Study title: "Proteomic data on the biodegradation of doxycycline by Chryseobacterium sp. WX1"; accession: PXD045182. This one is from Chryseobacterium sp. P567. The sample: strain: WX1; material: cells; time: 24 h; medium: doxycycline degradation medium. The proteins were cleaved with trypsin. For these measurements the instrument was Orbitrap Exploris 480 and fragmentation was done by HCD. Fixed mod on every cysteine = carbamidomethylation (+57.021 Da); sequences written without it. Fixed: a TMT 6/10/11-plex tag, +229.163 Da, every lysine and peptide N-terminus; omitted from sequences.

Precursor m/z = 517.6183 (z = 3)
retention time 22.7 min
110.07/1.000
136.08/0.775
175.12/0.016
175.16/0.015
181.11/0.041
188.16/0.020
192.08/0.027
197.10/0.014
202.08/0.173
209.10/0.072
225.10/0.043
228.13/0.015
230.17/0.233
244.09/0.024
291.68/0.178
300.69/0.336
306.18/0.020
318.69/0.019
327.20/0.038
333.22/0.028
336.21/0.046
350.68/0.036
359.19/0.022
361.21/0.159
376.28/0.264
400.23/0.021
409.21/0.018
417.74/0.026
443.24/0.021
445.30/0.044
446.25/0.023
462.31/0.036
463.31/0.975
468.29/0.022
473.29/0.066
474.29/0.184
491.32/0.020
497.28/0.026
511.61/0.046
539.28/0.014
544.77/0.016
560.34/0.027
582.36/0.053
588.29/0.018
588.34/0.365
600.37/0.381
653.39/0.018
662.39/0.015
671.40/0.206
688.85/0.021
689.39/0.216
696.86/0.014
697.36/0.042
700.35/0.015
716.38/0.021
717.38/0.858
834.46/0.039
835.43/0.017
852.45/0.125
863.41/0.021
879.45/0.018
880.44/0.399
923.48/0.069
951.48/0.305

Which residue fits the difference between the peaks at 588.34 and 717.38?
Taking the difference yields 129.04, in agreement with glutamate (E), residue mass 129.04.

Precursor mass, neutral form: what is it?
Neutral mass: 1549.833 Da; formula: (m/z − 1.00728) × 3.

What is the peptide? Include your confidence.
MLNEYAHSK
Certainty: confident

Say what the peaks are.
110.07 -> imm H | 136.08 -> imm Y | 181.11 -> internal AH-CO | 197.10 -> internal HS-CO | 209.10 -> internal AH | 225.10 -> internal HS | 228.13 -> internal LN | 230.17 -> whole tag | 244.09 -> internal NE | 291.68 -> y3-H2O++ | 300.69 -> y3++ | 327.20 -> y4-H2O++ | 333.22 -> a1+ | 336.21 -> y4++ | 361.21 -> b1+ | 376.28 -> y1+ | 417.74 -> y5++ | 445.30 -> y2-H2O+ | 463.31 -> y2+ | 474.29 -> b2+ | 511.61 -> precursor-H2O+++ | 539.28 -> y7++ | 544.77 -> b7++ | 560.34 -> a3+ | 582.36 -> y3-H2O+ | 588.29 -> b8++ | 588.34 -> b3+ | 600.37 -> y3+ | 653.39 -> y4-H2O+ | 671.40 -> y4+ | 689.39 -> a4+ | 700.35 -> b4-NH3+ | 717.38 -> b4+ | 834.46 -> y5+ | 852.45 -> a5+ | 863.41 -> b5-NH3+ | 880.44 -> b5+ | 923.48 -> a6+ | 951.48 -> b6+

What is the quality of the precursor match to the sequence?
Theoretical m/z = 517.6182, thus error = +0.1 ppm.

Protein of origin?
Glycoside hydrolase family 97 protein (EG352_00090, A0AAD0YRY8, Chryseobacterium indologenes), residues 413 to 421 (other genes whose proteins hold it: 1).

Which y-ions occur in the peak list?
y1, y2, y3, y4, y5 and y7.

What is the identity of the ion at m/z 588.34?
The ion b3+ accounts for m/z 588.34: the first 3 residues (MLN), charge 1+.